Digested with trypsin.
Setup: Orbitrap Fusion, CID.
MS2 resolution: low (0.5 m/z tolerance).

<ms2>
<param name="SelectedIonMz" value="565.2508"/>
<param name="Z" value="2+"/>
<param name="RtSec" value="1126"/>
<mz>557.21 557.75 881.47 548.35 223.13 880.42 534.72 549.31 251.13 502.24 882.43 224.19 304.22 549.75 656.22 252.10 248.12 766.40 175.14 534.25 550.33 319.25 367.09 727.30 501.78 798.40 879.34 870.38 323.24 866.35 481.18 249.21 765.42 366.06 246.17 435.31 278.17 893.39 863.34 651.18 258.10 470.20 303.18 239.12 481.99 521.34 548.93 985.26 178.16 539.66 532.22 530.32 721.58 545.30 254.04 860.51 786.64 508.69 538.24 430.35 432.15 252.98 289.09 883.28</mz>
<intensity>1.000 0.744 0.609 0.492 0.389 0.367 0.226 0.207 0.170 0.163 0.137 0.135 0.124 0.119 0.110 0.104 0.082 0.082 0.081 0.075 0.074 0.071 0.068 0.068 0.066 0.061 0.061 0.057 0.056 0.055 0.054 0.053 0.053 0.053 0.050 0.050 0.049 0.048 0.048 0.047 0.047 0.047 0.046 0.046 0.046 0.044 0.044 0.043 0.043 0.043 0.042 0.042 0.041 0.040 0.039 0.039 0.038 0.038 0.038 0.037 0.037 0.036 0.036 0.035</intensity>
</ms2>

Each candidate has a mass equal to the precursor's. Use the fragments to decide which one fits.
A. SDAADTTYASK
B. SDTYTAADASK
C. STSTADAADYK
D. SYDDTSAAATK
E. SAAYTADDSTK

Option D, SYDDTSAAATK. Count of matched b and y ions: 1 for A, 3 for B, 1 for C, 9 for D and 3 for E.

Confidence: high, 99%
Assignments:
ion	m/z
a2+	223.13
y2+	248.12
b2+	251.13
y3+	319.25
b4+	481.18
y6-H2O+	530.32
y6+	548.35
parent-NH3++	557.21
b6-H2O+	651.18
b9+	882.43
b9+ M+1	883.28